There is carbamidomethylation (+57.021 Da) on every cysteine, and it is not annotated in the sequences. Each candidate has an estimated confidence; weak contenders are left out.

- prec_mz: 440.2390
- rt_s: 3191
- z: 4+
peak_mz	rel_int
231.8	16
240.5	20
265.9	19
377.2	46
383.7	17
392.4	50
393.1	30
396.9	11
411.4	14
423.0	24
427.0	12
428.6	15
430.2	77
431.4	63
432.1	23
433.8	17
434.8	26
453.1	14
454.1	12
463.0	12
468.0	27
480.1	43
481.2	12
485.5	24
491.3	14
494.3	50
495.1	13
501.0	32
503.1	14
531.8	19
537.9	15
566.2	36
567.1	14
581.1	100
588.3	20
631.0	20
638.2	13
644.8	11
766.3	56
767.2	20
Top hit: QEVLLGHLDWSPVHK 0.99
Matched intensity: 33%; Cleavages seen: 7 of 14; Precursor neutral mass: 1756.927 Da; Order taken from the database: Q1-E2, V3-L4, G6-H7, W10-S11, P12-K15
Annotated peaks: 377.2 [y6++] | 430.2 [y11+++] | 434.8 [y7++] | 480.1 [y4+] | 481.2 [y4+ isotope] | 491.3 [y8++] | 494.3 [b9-H2O++] | 501.0 [y13+++] | 588.3 [y10++] | 631.0 [b11-H2O++] | 644.8 [y11++]

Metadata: The peptides result from digestion with trypsin. Peptides were fragmented with CID. Fragment tolerance: 0.5 m/z.